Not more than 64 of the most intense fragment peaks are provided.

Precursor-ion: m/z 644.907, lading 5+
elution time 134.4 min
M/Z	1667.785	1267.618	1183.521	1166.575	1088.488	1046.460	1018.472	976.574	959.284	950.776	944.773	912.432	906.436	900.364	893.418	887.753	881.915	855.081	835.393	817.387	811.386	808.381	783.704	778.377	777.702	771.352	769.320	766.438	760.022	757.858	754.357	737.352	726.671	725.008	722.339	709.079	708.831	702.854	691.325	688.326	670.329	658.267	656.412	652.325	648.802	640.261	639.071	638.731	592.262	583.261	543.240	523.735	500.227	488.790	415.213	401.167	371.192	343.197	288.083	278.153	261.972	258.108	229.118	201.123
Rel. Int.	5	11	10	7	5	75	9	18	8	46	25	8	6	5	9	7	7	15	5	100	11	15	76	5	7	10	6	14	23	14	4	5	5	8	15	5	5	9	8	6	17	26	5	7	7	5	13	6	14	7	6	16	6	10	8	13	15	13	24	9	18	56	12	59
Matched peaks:
278.15 y2
415.21 y3
691.33 y5
1046.46 y8
523.74 y8²⁺
1183.52 y9
592.26 y9²⁺
648.80 y10²⁺
722.34 y11²⁺
757.86 y12²⁺
808.38 y13²⁺
881.92 y14²⁺
760.02 y18³⁺
783.70 y19³⁺
817.39 y20³⁺
855.08 y21³⁺
893.42 y22³⁺
912.43 y23³⁺
950.78 y24³⁺
258.11 b3
371.19 b4
543.24 b6
658.27 b7
771.35 b8
583.26 y9-H2O²⁺
640.26 b7-H2O
343.20 a4
201.12 int. DL-CO
229.12 int. DL
288.08 int. N[Deamidated]GD
401.17 int. DLN[Deamidated]G
769.32 int. PEEFEH
Match: AADLN[Deamidated]GDLTATREEFTAFLHPEEFEHMK, confident
Modified residues: deamidation on N5 | Elemental formula: C142H210N36O48S | Monoisotopic mass: 3219.4819 Da | Matched intensity: 72% | Cleavages seen: 18 of 27 | Neutral mass: 3219.499 Da

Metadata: The sample is from Homo sapiens. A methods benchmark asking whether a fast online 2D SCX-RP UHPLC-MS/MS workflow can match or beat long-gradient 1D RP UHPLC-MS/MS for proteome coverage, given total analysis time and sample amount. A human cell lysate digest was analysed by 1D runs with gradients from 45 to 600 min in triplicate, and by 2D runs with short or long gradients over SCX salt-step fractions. Experimental condition: run type: fraction series; material: cell lysate tryptic digest; method: 2D SCX-RP UHPLC-MS/MS, long gradients; fraction: SCX 100 mM salt step. Proteolytic enzyme: trypsin. Fragmentation mode: HCD.